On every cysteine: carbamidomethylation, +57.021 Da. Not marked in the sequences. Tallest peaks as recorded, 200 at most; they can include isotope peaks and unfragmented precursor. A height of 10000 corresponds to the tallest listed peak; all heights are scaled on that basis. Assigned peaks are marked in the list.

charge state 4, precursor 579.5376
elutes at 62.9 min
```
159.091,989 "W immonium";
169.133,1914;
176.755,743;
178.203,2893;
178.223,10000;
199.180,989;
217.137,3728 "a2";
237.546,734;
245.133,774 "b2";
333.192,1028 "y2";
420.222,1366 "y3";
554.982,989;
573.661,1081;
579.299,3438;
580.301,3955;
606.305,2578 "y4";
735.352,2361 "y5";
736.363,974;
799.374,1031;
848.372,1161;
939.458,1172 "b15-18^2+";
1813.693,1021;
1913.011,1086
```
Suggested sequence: IMTEK[GG]LHNQVNGTEWSWK, probability 0.90
Theoretical neutral mass: 2314.1164 Da | Mass error: +2.1 ppm | Intensity explained: 30% | Bonds covered: 5 of 17 | Protein: Exportin-1 (XPO1, O14980) | Position in protein: 475-492 | Taxon: Homo sapiens | Neutral mass: 2314.121 Da | Residues the ladder does not order: I1-M2, T3-T13, W17-K18

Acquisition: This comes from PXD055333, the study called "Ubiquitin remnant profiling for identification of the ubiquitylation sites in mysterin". Sample: Homo sapiens. Sample details: strain: HEK293T; material: cells; genotype: mysterin RING finger mutant (H4014N) overexpression; extract: K-ε-GG ubiquitin remnant peptide enrichment. Cleaved with trypsin. Fragmentation: HCD; instrument: Orbitrap Fusion Lumos.